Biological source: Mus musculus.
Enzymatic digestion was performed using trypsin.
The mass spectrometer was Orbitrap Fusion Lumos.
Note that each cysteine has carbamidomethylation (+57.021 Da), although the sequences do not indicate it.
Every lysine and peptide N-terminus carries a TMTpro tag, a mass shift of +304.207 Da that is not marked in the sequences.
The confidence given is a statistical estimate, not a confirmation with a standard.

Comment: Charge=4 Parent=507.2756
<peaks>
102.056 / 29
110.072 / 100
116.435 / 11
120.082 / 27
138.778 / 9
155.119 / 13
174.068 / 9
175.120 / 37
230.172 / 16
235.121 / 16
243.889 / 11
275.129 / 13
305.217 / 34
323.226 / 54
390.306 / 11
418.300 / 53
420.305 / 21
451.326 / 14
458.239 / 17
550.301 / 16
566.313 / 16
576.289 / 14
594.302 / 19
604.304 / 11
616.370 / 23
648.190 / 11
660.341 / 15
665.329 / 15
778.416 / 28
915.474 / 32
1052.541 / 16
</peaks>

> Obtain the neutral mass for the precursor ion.
It is 2025.073 Da, since (m/z − 1.00728) × 4 gives that value.

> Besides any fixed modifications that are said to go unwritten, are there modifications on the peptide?
The answer is no.

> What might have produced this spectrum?
1) DSSILGPHHLDEFVR (prob. 0.99)

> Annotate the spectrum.
imm E 102.056 | imm H 110.072 | imm F 120.082 | y1 175.120 | internal PH 235.121 | intact tag 305.217 | y7^2 458.239 | y4 550.301 | a3 566.313 | b3-H2O 576.289 | b3 594.302 | y11^2 660.341 | y5 665.329 | y6 778.416 | y7 915.474 | y8 1052.541

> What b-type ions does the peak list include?
b3.

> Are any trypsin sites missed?
None.

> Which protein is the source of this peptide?
Voltage-dependent R-type calcium channel subunit alpha-1E (Cacna1e, Q61290), residues 1735 to 1749.